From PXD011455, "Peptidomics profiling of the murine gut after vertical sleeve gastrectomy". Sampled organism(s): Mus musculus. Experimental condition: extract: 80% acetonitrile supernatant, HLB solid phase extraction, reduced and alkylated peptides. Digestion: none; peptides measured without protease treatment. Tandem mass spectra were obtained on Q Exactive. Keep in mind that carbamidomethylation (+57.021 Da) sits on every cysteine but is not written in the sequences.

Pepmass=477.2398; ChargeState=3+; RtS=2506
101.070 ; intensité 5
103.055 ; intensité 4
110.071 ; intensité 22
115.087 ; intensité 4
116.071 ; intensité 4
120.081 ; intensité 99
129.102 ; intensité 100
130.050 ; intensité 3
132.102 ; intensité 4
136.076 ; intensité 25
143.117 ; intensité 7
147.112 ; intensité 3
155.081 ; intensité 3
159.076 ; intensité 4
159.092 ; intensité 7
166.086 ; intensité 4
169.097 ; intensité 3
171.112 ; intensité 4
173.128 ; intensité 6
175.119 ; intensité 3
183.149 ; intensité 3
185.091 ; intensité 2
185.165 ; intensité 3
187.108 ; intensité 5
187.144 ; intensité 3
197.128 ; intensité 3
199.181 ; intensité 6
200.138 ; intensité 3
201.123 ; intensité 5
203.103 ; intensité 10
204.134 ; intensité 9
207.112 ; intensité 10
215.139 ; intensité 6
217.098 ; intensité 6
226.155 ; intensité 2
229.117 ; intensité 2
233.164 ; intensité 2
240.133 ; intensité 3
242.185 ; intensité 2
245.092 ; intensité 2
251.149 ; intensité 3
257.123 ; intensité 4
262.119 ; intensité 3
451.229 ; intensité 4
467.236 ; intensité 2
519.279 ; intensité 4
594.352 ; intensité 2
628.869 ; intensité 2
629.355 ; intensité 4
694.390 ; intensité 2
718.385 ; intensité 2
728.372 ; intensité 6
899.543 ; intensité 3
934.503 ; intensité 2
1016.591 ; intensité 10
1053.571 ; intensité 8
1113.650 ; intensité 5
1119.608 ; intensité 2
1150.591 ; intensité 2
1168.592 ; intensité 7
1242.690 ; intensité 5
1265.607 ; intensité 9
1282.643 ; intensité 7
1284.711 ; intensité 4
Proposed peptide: FNDGLNHLDSLKG (90%)
PTMs: none; Chemical formula: C62H96N18O21; Calculated mass: 1428.6997 Da; Share of listed intensity explained: 35%; Neutral mass: 1428.698 Da; Order not fixed by the main ion series: G4-L8, D9-L11, K12-G13
Ion assignments: 110.071 [Imm-H] | 120.081 [Imm-F] | 187.108 [y2-NH3] | 204.134 [y2] | 245.092 [b2-NH3] | 262.119 [b2] | 519.279 [y5] | 1053.571 [y10] | 1150.591 [y11-H2O] | 1168.592 [y11] | 1265.607 [y12-NH3] | 1282.643 [y12]